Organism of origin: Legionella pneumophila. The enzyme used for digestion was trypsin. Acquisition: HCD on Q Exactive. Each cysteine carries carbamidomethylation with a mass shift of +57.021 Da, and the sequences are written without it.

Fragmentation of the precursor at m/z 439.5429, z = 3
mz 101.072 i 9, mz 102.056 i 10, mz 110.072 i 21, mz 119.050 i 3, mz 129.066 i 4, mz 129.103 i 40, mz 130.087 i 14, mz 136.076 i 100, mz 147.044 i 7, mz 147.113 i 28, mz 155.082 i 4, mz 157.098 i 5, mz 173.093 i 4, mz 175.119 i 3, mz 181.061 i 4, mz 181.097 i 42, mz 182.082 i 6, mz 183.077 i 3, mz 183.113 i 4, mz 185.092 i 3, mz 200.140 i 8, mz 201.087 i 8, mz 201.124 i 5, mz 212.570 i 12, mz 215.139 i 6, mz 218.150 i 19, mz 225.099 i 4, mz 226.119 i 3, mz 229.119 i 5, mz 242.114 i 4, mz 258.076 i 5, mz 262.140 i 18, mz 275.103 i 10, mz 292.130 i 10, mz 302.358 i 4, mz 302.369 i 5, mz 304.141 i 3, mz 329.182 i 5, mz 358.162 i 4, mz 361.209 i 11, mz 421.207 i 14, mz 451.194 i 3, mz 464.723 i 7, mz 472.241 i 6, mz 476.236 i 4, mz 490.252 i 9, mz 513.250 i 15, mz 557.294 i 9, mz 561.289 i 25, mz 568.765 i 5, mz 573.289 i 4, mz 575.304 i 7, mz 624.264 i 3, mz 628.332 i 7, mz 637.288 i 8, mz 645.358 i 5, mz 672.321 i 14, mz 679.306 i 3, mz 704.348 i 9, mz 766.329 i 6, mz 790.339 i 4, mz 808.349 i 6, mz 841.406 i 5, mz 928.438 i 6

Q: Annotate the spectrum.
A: 147.11 -> y(1) +K | 218.15 -> y(2) +A | 476.24 -> y(4) +EE | 575.30 -> y(5) +V | 704.35 -> y(6) +E | 841.41 -> y(7) +H | 421.21 -> y(7)²⁺ | 928.44 -> y(8) +S | 464.72 -> y(8)²⁺ | 513.25 -> y(9)²⁺ +P | 292.13 -> b(2) +YQ | 129.10 -> y(1)-H2O | 130.09 -> y(1)-NH3 | 200.14 -> y(2)-H2O | 201.12 -> y(2)-NH3 | 329.18 -> y(3)-H2O | 557.29 -> y(5)-H2O | 568.77 -> y(10)-NH3²⁺ | 275.10 -> b(2)-NH3 | 157.10 -> PS-CO internal | 173.09 -> EA-CO internal | 183.08 -> EA-H2O internal | 185.09 -> PS internal | 201.09 -> EA internal | 225.10 -> SH internal | 226.12 -> QP internal | 229.12 -> EV internal | 358.16 -> EVE internal | 451.19 -> PSHE internal | 679.31 -> PSHEVE internal | 101.07 -> imm. Q | 102.06 -> imm. E | 110.07 -> imm. H | 136.08 -> imm. Y

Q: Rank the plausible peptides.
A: YQPSHEVEEAK, 0.99